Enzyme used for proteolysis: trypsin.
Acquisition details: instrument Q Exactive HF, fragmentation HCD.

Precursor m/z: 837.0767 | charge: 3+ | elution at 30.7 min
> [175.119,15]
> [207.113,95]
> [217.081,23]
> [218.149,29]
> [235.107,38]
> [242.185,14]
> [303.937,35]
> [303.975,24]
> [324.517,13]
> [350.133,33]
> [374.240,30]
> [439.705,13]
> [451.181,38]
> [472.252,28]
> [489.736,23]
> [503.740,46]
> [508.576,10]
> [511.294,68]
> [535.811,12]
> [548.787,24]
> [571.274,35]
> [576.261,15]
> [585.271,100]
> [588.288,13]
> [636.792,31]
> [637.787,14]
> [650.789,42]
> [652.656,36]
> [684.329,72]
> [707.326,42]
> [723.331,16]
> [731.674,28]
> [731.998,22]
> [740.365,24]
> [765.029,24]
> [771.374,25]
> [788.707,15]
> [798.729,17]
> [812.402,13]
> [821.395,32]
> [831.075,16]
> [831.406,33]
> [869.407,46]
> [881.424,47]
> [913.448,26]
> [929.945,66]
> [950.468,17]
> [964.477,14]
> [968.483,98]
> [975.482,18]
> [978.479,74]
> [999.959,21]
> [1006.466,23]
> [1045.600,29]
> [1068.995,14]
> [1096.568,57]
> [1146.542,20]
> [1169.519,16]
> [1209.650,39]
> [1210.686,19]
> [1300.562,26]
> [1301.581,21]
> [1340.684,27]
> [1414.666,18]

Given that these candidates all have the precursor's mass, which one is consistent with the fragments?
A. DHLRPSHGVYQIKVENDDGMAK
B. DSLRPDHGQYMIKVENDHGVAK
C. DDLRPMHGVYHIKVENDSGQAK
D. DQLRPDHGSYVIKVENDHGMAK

Final answer: B, DSLRPDHGQYMIKVENDHGVAK. b and y ions matched to peaks: 2 for A, 25 for B, 2 for C and 8 for D.

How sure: secure, 99%
Assignments: 585.271 = b(10)++, 968.483 = y(9)+, 684.329 = b(6)+, 511.294 = y(5)+, 1096.568 = y(10)+, 869.407 = y(8)+, 503.740 = b(9)++, 707.326 = b(12)++, 650.789 = b(11)++, 1209.650 = y(11)+, 831.406 = precursor-NH3+++, 821.395 = b(7)+, 374.240 = y(4)+, 218.149 = y(2)+, 472.252 = b(4)+, 1340.684 = y(12)+, 913.448 = y(16)++, 1300.562 = b(11)+, 771.374 = b(13)++, 740.365 = y(7)+, 548.787 = y(10)++, 1006.466 = b(9)+, 999.959 = b(17)++, 1146.542 = b(20)++, 798.729 = y(21)+++, 950.468 = y(9)-H2O+, 723.331 = y(7)-NH3+, 831.075 = precursor-H2O+++, 1169.519 = b(10)+, 576.261 = b(10)-H2O++, 242.185 = internal IK, 439.705 = b(8)++, 812.402 = b(14)-NH3++